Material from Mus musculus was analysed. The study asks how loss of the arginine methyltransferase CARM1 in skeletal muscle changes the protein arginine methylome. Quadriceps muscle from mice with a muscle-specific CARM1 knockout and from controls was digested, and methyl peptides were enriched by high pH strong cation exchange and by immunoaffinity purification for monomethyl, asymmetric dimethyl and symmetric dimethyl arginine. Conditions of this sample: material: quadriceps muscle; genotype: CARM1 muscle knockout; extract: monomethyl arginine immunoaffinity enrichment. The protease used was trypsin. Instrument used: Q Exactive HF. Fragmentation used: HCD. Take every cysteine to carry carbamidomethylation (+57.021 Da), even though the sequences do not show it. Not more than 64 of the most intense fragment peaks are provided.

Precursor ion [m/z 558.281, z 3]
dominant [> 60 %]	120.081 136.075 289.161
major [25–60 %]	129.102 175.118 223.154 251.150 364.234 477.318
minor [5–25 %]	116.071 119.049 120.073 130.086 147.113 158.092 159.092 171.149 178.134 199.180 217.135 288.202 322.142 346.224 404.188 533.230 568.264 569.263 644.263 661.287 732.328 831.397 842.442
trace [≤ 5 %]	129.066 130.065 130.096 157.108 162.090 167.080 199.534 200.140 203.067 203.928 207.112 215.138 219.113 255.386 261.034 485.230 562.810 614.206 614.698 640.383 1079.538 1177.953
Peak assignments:
y1: 175.118
y3: 289.161
y4: 404.188
y5: 533.230
y6: 661.287
y7: 732.328
y8: 831.397
b2: 251.150
b3: 364.234
b4: 477.318
b5: 640.383
b7: 842.442
y1-H2O: 157.108
y1-NH3: 158.092
y6-NH3: 644.263
y6-H2O^2: 322.142
b3-H2O: 346.224
a2: 223.154
int(SD): 203.067
immonium Y: 136.075
Candidates, best first:
* HILIYSDVAQEDGGR, 99%
Modifications: none
Calculated mass: 1671.8216 Da
Taxon: Mus musculus
Measured neutral mass: 1671.821 Da